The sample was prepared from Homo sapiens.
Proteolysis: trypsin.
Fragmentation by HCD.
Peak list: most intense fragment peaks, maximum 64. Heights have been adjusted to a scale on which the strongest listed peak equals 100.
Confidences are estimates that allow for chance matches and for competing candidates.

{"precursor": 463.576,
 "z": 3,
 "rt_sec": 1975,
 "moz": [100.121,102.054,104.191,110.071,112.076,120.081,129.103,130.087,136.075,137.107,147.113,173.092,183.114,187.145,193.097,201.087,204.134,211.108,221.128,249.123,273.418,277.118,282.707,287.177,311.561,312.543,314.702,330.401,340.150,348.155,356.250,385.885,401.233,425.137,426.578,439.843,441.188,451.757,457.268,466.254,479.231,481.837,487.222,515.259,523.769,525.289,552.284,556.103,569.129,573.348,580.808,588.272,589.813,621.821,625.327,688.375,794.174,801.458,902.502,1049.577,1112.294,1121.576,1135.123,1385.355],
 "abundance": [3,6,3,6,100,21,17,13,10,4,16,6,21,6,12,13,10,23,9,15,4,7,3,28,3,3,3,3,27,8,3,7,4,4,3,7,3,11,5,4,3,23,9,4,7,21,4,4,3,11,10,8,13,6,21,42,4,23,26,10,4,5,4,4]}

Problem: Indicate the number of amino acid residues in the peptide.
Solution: 13 residues in total.

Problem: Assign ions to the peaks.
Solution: a(1) (112.08) | y(7) (688.38) | y(6) 2+ (287.18) | b(3) (340.15) | y(9) (902.50) | y(8) (801.46) | b(2) (211.11) | a(2) (183.11) | y(10) 2+ (525.29) | y(12) 2+ (625.33) | imm. F (120.08) | y(1)-H2O (129.10) | y(1) (147.11) | FT internal (249.12) | y(1)-NH3 (130.09) | AE internal (201.09) | y(11) 2+ (589.81) | b(2)-H2O (193.10) | y(9) 2+ (451.76) | y(6) (573.35) | y(10) (1049.58) | y(2) (204.13) | y(11)-H2O 2+ (580.81) | b(4) (487.22) | FT-CO internal (221.13) | b(5) (588.27) | AEF internal (348.16) | EF internal (277.12) | imm. E (102.05) | AE-CO internal (173.09) | y(8) 2+ (401.23)

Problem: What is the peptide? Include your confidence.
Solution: (+42.01)-PAEFTIDARAAGK (99%)

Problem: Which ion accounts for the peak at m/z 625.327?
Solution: The ion observed at m/z 625.327 is y(12) 2+. It represents the last 12 residues (AEFTIDARAAGK), charge 2+.

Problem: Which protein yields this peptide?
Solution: Filamin-C (FLNC, Q14315), residues 687 to 699.